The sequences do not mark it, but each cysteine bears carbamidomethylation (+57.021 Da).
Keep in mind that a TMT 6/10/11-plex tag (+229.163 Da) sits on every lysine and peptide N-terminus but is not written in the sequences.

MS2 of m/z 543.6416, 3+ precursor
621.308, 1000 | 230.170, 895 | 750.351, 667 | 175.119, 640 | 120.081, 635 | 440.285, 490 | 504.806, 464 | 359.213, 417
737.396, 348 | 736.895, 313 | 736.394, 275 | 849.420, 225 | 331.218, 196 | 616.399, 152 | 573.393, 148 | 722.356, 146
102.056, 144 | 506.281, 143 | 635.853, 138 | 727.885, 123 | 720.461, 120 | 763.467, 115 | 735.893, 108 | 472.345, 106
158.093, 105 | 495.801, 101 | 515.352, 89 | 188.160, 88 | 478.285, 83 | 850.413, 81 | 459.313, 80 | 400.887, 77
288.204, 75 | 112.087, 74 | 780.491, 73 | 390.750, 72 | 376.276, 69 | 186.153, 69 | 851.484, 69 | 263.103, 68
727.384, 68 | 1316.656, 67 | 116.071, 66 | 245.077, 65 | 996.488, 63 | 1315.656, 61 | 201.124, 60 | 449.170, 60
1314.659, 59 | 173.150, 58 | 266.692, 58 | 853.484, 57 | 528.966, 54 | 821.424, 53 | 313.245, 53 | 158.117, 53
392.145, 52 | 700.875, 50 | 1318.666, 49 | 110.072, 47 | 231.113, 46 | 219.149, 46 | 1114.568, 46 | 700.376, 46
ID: EFDEVFTKR
Certainty: confident
PTMs: only the fixed ones; Formula: C69[13C]8H119N15[15N]2O21; Monoisotopic mass: 1627.8976 Da; Precursor mass error: +3.3 ppm; Bonds covered: 8 of 8; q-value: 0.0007; Measured neutral mass: 1627.903 Da; Order not shown by the fragments: none
Matched peaks:
621.308 b3
230.170 whole tag
750.351 b4
175.119 y1
120.081 Imm-F
440.285 y5++
504.806 y6++
359.213 b1
849.420 b5
331.218 a1
616.399 y3-NH3
722.356 a4
102.056 Imm-E
506.281 b2
635.853 y8++
763.467 y4-NH3
158.093 y1-NH3
495.801 y6-H2O++
515.352 y2-NH3
478.285 a2
459.313 internal-TK
112.087 Imm-R-NH3
780.491 y4
390.750 y4++
263.103 internal-FD
245.077 internal-DE
996.488 b6
266.692 y2++
821.424 a5
392.145 internal-FDE

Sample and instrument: The sample was sourced from Mus musculus. The sample: strain: C57BL/6 background; material: tibialis anterior muscle; health: mixed: healthy and Duchenne muscular dystrophy models; time: 16 weeks of age; multiplexed genotypes: wild type, mdx, mdx52 (3 mice each); fraction: IEF fraction 63. Proteins were proteolysed with trypsin. Note that the data were acquired on Q Exactive with HCD fragmentation.